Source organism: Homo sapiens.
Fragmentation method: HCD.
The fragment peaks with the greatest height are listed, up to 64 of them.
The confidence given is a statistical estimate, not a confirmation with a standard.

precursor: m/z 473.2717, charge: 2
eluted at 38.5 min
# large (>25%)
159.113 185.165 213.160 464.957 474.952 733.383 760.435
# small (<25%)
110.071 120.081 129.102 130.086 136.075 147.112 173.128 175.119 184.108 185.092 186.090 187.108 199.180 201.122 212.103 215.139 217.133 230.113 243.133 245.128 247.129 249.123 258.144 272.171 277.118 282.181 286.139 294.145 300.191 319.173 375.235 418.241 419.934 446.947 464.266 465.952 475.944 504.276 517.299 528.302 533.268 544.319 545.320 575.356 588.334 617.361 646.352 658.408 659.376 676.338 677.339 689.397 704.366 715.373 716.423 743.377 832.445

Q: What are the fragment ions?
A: 175.119: y1, 319.173: y3, 418.241: y4, 533.268: y5, 646.352: y6, 733.383: y7, 832.445: y8, 213.160: b2, 300.191: b3, 528.302: b5, 715.373: y7-H2O, 282.181: b3-H2O, 185.165: a2, 464.266: precursor-H2O++

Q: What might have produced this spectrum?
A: LVSLDVSGR [confident, 99%]

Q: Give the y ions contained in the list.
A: y1, y3, y4, y5, y6, y7 and y8.